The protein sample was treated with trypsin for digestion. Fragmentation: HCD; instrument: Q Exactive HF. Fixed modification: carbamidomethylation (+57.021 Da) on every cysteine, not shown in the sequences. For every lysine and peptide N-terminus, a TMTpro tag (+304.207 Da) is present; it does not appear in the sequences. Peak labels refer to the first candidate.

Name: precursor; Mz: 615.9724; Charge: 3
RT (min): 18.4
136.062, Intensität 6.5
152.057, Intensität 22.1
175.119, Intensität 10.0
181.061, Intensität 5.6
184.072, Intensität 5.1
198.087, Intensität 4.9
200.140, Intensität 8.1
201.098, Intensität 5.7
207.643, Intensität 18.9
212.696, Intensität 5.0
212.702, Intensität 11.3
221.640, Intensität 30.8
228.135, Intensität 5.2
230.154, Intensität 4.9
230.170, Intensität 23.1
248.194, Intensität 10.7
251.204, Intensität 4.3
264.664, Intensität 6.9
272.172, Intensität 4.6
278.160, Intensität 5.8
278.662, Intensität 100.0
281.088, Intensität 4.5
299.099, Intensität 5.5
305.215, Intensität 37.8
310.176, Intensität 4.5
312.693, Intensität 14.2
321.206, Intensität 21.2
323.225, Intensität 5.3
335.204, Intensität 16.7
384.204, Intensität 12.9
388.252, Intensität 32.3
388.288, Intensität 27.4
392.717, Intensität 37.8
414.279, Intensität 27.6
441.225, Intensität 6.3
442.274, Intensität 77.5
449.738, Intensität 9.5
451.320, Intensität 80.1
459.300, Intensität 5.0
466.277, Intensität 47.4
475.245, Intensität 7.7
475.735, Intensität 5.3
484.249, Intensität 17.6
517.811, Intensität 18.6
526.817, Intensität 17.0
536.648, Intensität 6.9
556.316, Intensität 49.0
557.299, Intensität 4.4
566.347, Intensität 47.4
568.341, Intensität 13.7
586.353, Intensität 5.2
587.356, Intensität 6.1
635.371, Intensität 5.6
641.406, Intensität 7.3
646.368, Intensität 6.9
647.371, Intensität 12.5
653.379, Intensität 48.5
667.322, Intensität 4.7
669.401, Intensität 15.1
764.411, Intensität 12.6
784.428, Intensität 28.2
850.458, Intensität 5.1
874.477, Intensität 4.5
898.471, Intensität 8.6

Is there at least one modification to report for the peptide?
Yes. To report: phosphorylation on S6.

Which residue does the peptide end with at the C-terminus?
Lysine, i.e. K.

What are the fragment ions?
451.320: y1 +K | 566.347: y2 +D | 653.379: y3 +S | 442.274: b1 +H | 221.640: b1++ | 556.316: b2 +N | 278.662: b2++ | 669.401: b3 +L | 335.204: b3++ | 784.428: b4 +D | 392.717: b4++ | 898.471: b5 +N | 449.738: b5++ | 635.371: y3-H2O | 764.411: y4-NH3 | 850.458: y5-H3PO4 | 384.204: b4-NH3++ | 441.225: b5-NH3++ | 484.249: b6-H3PO4++ | 414.279: a1 | 641.406: a3 | 200.140: int(NL-CO) | 228.135: int(NL) | 305.215: intact tag

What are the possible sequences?
HNLDNS[Phospho]QSDK
Estimated probability: 99%

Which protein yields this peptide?
MKIAA3013 protein (Scaf11, Q6ZPE9), residues 726 to 735.

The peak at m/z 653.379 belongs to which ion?
Ion: y3. m/z: 653.379. Corresponds to the last 3 residues (SDK), charge 1+.